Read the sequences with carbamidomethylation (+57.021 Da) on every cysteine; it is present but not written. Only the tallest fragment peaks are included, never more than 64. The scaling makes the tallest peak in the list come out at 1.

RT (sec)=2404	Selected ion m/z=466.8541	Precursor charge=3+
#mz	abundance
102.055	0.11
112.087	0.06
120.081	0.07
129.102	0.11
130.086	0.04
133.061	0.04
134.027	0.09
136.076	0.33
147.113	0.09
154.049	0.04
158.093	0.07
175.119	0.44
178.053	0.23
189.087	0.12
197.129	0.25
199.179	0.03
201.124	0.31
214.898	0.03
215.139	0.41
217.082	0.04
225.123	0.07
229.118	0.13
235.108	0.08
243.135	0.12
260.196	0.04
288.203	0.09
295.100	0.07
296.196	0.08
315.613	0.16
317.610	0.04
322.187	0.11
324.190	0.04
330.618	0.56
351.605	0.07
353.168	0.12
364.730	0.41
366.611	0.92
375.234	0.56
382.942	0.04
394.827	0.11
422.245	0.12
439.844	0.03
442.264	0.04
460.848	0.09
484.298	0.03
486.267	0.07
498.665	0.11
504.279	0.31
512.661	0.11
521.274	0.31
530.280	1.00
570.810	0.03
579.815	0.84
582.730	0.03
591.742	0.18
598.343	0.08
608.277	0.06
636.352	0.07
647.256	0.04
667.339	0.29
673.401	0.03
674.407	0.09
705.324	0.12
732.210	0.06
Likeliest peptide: SEYQADYESLR with a calcium ion in place of two protons (+37.947 Da) (unlocalised) - highly likely
Source protein: Apolipoprotein B-100 (APOB, P04114); Location: 1600-1610; Species: Homo sapiens; Measured neutral mass: 1397.540 Da
Marked peaks: 375.234 y3, 175.119 y1, 136.076 Y immonium, 504.279 y4, 667.339 y5, 591.742 y9^2, 189.087 a2, 394.827 y9^3, 102.055 E immonium, 288.203 y2, 460.848 precursor-H2O^3, 158.093 y1-NH3, 486.267 y4-H2O, 732.210 b6, 112.087 R-NH3 immonium, 217.082 b2, 647.256 y10-H2O^2, 582.730 y9-H2O^2

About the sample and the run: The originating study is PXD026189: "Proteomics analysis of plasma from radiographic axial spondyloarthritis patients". Taxon: Homo sapiens. Sample details: material: depleted plasma; time: baseline; treatment: none (pre-treatment); clinical group: axial spondyloarthritis, non-responder. Digestion of the proteins employed trypsin. Measurements were performed with Q Exactive HF as the instrument.